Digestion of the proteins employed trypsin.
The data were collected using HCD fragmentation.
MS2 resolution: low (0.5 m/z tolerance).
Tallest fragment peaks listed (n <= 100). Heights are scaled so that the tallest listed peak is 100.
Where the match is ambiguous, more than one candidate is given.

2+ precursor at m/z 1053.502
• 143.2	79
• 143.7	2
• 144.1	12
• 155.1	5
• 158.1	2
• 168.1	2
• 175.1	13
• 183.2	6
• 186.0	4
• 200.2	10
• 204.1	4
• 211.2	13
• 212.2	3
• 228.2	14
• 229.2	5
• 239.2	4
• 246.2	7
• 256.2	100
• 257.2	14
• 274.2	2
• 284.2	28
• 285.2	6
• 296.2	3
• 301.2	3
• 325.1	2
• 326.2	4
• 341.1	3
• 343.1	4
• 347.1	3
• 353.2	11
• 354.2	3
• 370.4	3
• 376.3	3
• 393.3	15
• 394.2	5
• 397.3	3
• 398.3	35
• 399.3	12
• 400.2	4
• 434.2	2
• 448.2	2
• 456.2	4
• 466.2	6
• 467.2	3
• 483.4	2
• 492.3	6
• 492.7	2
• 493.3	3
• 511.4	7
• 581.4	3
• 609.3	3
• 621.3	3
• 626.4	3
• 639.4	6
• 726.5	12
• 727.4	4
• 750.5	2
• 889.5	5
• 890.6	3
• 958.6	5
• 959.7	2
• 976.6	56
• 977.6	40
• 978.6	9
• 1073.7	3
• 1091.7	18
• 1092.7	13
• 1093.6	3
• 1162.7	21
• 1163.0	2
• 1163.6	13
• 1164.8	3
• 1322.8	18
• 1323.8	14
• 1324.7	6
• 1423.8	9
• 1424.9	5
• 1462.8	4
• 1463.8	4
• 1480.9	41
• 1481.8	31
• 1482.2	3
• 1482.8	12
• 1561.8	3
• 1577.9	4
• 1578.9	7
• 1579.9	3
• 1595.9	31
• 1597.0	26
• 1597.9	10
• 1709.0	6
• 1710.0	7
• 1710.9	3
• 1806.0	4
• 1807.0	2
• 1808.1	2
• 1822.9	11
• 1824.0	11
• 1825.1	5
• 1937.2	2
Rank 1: (+57.02)-LLNLDGTC(+57.02)ADSYSFVFAR
Estimated confidence: moderate
Annotated peaks:
y1 175.1
y2 246.2
y3 393.3
y4 492.3
y5 639.4
y6 726.5
y7 889.5
y8 976.6
y9 1091.7
y10 1162.7
y11 1322.8
y12 1423.8
y13 1480.9
y14 1595.9
y15 1709.0
y16 1822.9
b2 284.2
b3 398.3
b4 511.4
b5 626.4
y1-NH3 158.1
y2-H2O 228.2
y3-NH3 376.3
y8-H2O 958.6
y9-H2O 1073.7
y13-H2O 1462.8
y14-H2O 1577.9
a1 143.2
a2 256.2
a3 370.4
a4 483.4
y3 isotope 394.2
b3 isotope 399.3
y6 isotope 727.4
y7 isotope 890.6
y8 isotope 977.6
y9 isotope 1092.7
y11 isotope 1323.8
y12 isotope 1424.9
y13-H2O isotope 1463.8
y13 isotope 1481.8
y14 isotope 1597.0
y15 isotope 1710.0
y16 isotope 1824.0